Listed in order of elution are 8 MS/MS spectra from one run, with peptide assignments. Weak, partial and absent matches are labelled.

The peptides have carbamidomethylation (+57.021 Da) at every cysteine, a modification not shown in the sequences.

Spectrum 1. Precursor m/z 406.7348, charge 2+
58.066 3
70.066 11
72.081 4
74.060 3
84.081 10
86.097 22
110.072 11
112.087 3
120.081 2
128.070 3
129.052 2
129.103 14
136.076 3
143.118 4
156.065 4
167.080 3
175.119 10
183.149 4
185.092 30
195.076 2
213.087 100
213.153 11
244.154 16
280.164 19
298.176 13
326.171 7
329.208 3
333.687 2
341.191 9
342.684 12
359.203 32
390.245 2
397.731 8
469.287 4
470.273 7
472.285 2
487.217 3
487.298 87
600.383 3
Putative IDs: unassigned
Measured neutral mass: 811.455 Da

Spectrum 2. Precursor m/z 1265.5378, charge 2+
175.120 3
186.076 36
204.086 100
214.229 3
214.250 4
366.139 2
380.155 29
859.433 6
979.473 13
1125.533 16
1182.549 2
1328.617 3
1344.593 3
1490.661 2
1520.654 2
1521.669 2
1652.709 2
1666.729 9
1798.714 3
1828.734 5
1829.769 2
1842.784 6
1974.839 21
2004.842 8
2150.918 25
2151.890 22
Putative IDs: unidentified
Measured neutral mass: 2529.061 Da

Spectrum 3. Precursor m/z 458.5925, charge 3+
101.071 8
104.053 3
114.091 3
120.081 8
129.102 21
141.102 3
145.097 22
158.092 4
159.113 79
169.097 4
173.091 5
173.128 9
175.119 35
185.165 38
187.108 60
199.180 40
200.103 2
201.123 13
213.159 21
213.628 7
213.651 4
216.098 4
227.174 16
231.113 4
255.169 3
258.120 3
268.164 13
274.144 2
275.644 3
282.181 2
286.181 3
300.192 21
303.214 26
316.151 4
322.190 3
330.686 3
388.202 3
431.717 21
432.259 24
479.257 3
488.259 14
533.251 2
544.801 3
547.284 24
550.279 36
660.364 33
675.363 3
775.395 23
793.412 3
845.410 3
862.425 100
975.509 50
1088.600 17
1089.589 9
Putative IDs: unknown
Measured neutral mass: 1372.756 Da

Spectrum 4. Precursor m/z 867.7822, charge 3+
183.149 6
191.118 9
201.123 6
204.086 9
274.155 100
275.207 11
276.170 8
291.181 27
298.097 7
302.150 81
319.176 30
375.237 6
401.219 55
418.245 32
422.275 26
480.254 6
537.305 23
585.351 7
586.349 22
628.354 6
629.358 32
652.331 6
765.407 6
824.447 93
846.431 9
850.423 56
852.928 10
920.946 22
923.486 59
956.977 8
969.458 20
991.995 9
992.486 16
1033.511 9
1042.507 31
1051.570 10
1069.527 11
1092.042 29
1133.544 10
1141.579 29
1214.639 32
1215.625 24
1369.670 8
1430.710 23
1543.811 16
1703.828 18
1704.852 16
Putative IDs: no reliable match
Measured neutral mass: 2600.325 Da

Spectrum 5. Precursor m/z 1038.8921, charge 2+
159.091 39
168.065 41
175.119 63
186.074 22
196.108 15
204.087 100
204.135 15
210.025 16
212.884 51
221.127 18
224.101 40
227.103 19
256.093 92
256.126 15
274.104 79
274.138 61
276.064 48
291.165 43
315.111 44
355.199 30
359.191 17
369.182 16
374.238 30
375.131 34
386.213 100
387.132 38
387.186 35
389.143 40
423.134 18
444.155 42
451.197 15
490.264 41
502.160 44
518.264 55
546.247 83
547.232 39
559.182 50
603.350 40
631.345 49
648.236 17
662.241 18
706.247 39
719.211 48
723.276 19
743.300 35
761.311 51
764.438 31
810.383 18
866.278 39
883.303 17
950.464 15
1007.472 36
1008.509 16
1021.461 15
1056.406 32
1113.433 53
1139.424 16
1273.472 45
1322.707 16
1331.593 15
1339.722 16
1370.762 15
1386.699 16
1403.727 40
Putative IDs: no reliable match
Measured neutral mass: 2075.770 Da

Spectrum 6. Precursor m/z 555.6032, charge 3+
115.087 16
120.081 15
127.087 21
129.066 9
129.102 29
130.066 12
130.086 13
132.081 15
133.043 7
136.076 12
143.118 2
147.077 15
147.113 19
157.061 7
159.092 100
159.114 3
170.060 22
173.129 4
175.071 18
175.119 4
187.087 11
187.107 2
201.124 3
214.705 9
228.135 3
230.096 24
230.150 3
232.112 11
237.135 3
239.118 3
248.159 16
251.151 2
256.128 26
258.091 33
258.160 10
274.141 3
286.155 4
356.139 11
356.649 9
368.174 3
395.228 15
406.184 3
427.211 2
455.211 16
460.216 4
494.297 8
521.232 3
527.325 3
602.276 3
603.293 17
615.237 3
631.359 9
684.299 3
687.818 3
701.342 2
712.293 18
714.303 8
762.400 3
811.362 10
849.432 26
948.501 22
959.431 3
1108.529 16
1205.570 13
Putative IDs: not identified
Measured neutral mass: 1663.788 Da

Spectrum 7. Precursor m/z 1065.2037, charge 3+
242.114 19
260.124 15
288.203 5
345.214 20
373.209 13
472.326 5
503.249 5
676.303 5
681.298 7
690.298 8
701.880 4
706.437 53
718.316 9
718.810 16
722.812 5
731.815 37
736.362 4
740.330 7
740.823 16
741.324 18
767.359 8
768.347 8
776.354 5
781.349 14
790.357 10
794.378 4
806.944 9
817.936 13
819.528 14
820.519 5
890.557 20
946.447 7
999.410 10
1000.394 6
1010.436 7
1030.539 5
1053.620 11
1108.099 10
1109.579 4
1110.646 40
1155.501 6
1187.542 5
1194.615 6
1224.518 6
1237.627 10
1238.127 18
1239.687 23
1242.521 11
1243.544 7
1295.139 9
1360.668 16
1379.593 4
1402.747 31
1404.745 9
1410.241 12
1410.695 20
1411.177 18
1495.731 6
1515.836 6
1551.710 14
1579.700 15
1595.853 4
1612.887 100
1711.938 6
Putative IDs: no peptide assigned
Measured neutral mass: 3192.589 Da

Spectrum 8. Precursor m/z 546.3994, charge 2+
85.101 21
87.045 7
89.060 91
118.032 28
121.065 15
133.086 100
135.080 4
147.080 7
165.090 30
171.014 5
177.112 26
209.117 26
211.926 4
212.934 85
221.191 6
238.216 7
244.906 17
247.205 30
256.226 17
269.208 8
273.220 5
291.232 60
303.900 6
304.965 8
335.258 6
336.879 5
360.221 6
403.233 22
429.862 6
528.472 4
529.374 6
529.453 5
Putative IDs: unassigned
Measured neutral mass: 1090.784 Da

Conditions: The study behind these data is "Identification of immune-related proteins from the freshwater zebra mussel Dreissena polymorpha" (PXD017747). In terms of species, the sample is from Dreissena polymorpha. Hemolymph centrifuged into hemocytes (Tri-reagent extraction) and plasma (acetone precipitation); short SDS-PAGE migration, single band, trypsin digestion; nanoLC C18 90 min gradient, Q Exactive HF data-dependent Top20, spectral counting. Digestion protease: trypsin. The spectra were recorded on Q Exactive HF.